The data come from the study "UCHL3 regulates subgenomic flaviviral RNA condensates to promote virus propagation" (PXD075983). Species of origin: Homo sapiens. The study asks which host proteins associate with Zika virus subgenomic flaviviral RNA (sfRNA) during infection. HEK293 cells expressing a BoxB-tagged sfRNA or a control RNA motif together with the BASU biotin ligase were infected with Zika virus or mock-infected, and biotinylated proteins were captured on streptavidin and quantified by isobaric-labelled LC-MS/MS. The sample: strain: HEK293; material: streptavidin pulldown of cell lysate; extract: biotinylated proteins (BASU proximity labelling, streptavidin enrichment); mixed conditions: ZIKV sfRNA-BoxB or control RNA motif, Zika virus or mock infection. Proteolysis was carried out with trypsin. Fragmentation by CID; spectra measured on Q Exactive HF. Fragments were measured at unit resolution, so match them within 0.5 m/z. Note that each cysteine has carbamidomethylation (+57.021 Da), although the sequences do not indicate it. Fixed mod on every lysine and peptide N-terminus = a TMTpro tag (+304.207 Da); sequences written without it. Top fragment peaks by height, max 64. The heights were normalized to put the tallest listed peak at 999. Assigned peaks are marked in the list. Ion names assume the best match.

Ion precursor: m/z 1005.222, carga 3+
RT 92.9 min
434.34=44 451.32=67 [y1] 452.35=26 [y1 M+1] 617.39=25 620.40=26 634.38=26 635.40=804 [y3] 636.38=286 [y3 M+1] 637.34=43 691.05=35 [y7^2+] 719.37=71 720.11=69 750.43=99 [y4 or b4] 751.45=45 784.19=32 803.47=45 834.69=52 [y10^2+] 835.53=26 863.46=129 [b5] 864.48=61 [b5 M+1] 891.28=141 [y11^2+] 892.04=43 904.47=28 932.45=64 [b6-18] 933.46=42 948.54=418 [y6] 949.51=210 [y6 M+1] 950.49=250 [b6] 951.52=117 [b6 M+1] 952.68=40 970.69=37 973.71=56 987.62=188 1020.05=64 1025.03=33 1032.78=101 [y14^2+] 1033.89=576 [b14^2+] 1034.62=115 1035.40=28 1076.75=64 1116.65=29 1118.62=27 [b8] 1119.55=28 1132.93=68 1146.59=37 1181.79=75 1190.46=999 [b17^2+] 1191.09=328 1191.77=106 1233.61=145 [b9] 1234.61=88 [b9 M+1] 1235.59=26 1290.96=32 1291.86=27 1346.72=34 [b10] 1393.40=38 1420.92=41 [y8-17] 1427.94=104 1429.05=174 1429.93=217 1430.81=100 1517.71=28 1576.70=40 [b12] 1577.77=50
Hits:
1) ESTQLSPADLTEGKPTDPSK (99%)
Mods: only the fixed ones
Chemical formula: C112[13C]21H220N26[15N]6O45
Calculated mass: 3012.6437 Da
Matched intensity: 64%
Cleavages seen: 10 of 19
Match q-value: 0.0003
From protein: RNA cytosine C(5)-methyltransferase NSUN2 (NSUN2, Q08J23)
Residues: 451-470
Organism: Homo sapiens
Residues the ladder does not order: E1-L5, P7-A8, T11-E12, P15-D17, P18-S19